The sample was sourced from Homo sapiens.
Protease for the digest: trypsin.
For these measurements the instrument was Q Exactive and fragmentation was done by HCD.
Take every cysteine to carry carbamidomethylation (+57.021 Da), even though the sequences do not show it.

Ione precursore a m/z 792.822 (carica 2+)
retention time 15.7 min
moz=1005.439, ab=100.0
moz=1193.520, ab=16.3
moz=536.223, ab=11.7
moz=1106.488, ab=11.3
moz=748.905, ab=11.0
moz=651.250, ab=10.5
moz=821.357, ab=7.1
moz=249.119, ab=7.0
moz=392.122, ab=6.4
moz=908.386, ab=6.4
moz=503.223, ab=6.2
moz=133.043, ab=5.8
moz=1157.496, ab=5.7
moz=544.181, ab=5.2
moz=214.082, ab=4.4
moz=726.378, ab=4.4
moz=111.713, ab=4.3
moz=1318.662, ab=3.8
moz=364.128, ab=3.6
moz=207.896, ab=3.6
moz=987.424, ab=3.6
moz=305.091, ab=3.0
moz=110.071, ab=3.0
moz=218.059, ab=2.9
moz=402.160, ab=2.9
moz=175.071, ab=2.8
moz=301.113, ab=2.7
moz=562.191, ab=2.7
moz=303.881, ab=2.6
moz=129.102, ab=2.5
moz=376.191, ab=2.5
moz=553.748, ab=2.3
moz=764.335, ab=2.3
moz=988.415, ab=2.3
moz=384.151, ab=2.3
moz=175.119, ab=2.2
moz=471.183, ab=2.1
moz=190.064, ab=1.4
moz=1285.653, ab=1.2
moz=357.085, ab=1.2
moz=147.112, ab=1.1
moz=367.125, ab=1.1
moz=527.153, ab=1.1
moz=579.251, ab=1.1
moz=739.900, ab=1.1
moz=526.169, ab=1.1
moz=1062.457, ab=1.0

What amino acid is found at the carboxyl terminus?
It is arginine (R).

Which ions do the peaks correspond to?
175.119 -> y1+ +R; 376.191 -> y4+ +GSG; 536.223 -> y5+ +C; 651.250 -> y6+ +D; 764.335 -> y7+ +I; 821.357 -> y8+ +G; 908.386 -> y9+ +S; 1005.439 -> y10+ +P; 503.223 -> y10++; 1106.488 -> y11+ +T; 553.748 -> y11++; 1193.520 -> y12+ +S; 175.071 -> b2+ +SS; 392.122 -> b4+ +GC; 987.424 -> y10-H2O+; 988.415 -> y10-NH3+; 214.082 -> b3-H2O+; 562.191 -> b6-H2O+; 364.128 -> a4+; 190.064 -> internal-GC-CO; 218.059 -> internal-GC; 305.091 -> internal-SGC; 133.043 -> immonium C(cam)

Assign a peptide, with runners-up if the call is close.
{"SSGCSTPSGIDCGSGR": 0.99}

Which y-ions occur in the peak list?
y1, y4, y5, y6, y7, y8, y9, y10, y11 and y12.

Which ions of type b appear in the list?
b2 and b4.